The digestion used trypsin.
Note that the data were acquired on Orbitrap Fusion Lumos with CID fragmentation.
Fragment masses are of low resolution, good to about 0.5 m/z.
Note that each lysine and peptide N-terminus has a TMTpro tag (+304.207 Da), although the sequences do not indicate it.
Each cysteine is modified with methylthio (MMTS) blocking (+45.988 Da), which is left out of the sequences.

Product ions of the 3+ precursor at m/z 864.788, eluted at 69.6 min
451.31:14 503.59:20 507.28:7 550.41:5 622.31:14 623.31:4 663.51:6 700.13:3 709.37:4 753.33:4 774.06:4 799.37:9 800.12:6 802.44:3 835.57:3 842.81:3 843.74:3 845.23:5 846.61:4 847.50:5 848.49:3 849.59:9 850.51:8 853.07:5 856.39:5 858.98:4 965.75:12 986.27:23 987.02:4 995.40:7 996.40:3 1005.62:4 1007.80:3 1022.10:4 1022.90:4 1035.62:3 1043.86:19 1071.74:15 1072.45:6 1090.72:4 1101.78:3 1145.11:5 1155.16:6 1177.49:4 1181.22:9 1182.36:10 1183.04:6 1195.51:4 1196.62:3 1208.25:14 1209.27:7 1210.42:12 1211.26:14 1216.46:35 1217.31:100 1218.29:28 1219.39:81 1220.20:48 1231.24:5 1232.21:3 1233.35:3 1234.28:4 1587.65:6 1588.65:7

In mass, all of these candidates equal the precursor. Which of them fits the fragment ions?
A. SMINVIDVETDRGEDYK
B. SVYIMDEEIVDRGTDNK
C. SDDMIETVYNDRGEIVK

The answer is C.

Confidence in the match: 99%
Marked peaks: 451.31 y1, 503.59 y6 2+, 507.28 b2, 550.41 y2, 622.31 b3, 623.31 b3 isotope, 663.51 y3, 753.33 b4, 799.37 y11 2+, 849.59 y5, 965.75 b14 2+, 986.27 y14 2+, 995.40 b6, 996.40 b6 isotope, 1005.62 y6, 1022.10 b15 2+, 1043.86 y15 2+, 1071.74 b16 2+, 1195.51 b8, 1196.62 b8 isotope, 1587.65 b11, 1588.65 b11 isotope